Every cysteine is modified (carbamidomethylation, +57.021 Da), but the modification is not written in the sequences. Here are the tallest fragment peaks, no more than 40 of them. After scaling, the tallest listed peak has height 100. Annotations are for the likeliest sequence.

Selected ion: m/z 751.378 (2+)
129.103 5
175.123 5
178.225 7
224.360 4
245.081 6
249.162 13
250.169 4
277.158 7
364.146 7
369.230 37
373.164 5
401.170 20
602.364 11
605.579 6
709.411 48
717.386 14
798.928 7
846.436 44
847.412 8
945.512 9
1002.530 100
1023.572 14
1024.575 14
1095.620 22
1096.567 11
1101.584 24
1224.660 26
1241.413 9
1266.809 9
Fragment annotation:
602.364 → y6
717.386 → y7 +N[+0.9840]
846.436 → y8 +E
945.512 → y9 +V
1002.530 → y10 +G
1101.584 → y11 +V
401.170 → b4
129.103 → a2
Ranking:
* GVDEVGVEN[+0.9840]GTGIVR (probable, 90%)
Theoretical neutral mass: 1500.7420 Da; Stretches of unproven order: G1-E4, G10-R15

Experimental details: The sample was prepared from Drosophila melanogaster. Conditions of this sample: strain: S2 cells; material: nuclear extract; extract: immunoprecipitation eluate. The peptides come from proteins digested with trypsin. Instrument for these spectra: Orbitrap Fusion Lumos.